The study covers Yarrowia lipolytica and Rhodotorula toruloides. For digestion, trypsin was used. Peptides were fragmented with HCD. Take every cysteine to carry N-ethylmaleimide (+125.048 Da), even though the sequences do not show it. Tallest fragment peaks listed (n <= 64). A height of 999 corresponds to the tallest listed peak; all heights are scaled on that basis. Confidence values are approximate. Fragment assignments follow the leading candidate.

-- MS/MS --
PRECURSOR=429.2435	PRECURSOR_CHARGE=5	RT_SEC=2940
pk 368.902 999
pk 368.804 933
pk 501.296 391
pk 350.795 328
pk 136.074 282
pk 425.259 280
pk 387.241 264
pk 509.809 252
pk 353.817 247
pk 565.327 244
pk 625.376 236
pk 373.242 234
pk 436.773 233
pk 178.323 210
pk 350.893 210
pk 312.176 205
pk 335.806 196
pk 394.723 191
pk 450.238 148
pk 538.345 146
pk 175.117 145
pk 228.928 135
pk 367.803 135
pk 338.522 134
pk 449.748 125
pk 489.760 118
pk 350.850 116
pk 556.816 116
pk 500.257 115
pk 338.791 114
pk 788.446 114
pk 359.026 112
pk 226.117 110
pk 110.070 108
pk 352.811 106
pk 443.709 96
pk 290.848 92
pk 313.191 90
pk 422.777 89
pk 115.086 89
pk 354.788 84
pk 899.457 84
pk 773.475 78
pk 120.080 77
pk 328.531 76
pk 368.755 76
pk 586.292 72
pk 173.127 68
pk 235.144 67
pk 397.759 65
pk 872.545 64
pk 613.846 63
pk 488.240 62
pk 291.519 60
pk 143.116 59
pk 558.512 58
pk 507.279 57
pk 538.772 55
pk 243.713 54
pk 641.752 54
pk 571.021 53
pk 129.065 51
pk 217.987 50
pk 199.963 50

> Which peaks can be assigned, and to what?
175.117 [y1 +R] | 312.176 [y2 +H] | 425.259 [y3 +L] | 538.345 [y4 +I] | 625.376 [y5 +S] | 313.191 [y5++] | 788.446 [y6 +Y] | 394.723 [y6++] | 507.279 [y8++ +PQ] | 338.522 [y8+++] | 773.475 [b7] | 387.241 [b7++] | 872.545 [b8 +V] | 436.773 [b8++] | 291.519 [b8+++] | 501.296 [b9++ +E] | 565.327 [b10++ +Q] | 613.846 [b11++ +P] | 899.457 [y7-NH3] | 449.748 [y7-H2O++] | 450.238 [y7-NH3++] | 556.816 [b10-NH3++] | 143.116 [a2] | 110.070 [Imm-H] | 136.074 [Imm-Y]

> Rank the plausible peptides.
LGLHRPVVEQPQYSILHR - 99%

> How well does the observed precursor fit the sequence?
m/z (calc) = 429.2444; error = -2.2 ppm.

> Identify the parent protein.
Voltage-gated potassium channel beta-2 subunit (Rt10032_c08g3599, A0A511KGV8, Rhodotorula toruloides), residues 288 to 305 (not unique: other genes encoding it, 2).

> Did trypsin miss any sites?
No.